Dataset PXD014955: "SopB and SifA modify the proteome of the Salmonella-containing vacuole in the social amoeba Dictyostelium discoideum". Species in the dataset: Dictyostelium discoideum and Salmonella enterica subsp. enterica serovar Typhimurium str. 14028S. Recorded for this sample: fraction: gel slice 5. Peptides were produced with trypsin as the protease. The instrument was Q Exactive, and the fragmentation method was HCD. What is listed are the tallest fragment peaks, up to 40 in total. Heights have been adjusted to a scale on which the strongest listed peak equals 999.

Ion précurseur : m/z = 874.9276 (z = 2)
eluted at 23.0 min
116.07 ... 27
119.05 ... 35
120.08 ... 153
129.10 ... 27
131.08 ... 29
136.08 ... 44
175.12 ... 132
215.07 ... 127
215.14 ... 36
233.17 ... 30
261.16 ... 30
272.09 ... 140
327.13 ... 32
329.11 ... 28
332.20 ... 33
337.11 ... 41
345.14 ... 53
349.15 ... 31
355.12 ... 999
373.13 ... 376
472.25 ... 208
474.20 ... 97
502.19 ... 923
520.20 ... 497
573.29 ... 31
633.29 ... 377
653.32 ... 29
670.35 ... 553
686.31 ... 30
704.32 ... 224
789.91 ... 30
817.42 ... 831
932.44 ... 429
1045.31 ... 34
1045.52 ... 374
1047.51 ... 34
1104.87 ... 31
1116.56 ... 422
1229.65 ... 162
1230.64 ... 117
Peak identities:
b4-H2O: 355.12
b5-H2O: 502.19
b8: 817.42
y6: 670.35
b5: 520.20
b9: 932.44
y10: 1116.56
b6: 633.29
b4: 373.13
y9: 1045.52
b7: 704.32
y4: 472.25
y11: 1229.65
imm(F): 120.08
b3: 272.09
y1: 175.12
b2: 215.07
a4: 345.14
FLA internal: 332.20
y5: 573.29
FL-CO internal: 233.17
FL internal: 261.16
b7-H2O: 686.31
y6-NH3: 653.32
Assignment: [+27.9949]-GEGTFLAIDFPTPAER [probable, 90%]
Precursor error: -0.6 ppm | Explained intensity: 91% | Cleavages seen: 12 of 15 | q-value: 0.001 | From protein: 4-aminobutyrate aminotransferase (gabT, Q55FI1) | Precursor neutral mass: 1747.841 Da | Order taken from the database: G1-E2, P13-E15